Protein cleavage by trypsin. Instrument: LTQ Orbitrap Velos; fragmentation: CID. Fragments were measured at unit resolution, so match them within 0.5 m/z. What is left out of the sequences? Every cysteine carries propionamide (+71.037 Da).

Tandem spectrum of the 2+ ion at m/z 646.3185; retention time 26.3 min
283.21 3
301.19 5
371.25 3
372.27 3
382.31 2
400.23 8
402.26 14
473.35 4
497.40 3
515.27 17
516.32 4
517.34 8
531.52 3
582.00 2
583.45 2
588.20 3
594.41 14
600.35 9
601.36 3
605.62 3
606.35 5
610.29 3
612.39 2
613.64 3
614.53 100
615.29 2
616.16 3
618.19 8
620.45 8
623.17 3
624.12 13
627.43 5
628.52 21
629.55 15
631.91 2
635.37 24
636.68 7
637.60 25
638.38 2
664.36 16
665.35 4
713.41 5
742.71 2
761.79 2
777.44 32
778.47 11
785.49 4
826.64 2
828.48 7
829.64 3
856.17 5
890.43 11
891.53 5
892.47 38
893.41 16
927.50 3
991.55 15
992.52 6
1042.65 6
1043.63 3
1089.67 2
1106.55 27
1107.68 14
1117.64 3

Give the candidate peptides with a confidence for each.
GKDVDIM(+15.99)DNLR
Confidence: confident, 99%

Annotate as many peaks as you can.
283.21 [b(3)-H2O] | 301.19 [b(3)] | 372.27 [a(4)] | 382.31 [b(4)-H2O] | 400.23 [b(4)] | 402.26 [y(3)] | 515.27 [b(5)] | 516.32 [b(5) 13C] | 517.34 [y(4)] | 600.35 [a(6)] | 610.29 [b(6)-H2O] | 618.19 [y(10)^2+] | 628.52 [b(6)] | 637.60 [parent-H2O^2+] | 664.36 [y(5)] | 665.35 [y(5) 13C] | 777.44 [y(6)] | 778.47 [y(6) 13C] | 890.43 [b(8)] | 891.53 [b(8) 13C] | 892.47 [y(7)] | 893.41 [y(7) 13C] | 991.55 [y(8)] | 992.52 [y(8) 13C] | 1106.55 [y(9)] | 1107.68 [y(9) 13C] | 1117.64 [b(10)]